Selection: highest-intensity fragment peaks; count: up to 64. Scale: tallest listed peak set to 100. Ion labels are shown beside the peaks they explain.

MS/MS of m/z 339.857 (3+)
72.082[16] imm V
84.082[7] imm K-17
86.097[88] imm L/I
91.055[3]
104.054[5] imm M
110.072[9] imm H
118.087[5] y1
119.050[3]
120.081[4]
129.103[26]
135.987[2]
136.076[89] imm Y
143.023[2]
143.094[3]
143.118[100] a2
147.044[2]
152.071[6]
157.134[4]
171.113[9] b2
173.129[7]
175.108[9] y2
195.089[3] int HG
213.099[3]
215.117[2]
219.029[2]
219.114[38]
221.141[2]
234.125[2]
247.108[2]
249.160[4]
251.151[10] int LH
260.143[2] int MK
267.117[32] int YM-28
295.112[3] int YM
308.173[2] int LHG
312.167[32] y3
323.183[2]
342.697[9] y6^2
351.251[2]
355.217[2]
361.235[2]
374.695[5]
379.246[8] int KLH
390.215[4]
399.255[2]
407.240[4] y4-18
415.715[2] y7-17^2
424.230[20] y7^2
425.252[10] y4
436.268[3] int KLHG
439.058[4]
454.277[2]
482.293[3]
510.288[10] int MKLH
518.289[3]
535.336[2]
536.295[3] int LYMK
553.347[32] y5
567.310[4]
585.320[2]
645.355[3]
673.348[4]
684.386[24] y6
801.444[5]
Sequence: GLYMKLHGV [confident, 99%]
Mods: none
Theoretical neutral mass: 1016.5477 Da
Bonds covered: 7 of 8
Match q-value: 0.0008
Measured neutral mass: 1016.549 Da
Residues the ladder does not order: G1-L2

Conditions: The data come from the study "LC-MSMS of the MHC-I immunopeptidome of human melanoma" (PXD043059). The analysed material came from Homo sapiens. The sample: extract: MHC class I immunoprecipitated peptides. A protease was not used on the sample before the peptides were measured. Data were collected on orbitrap.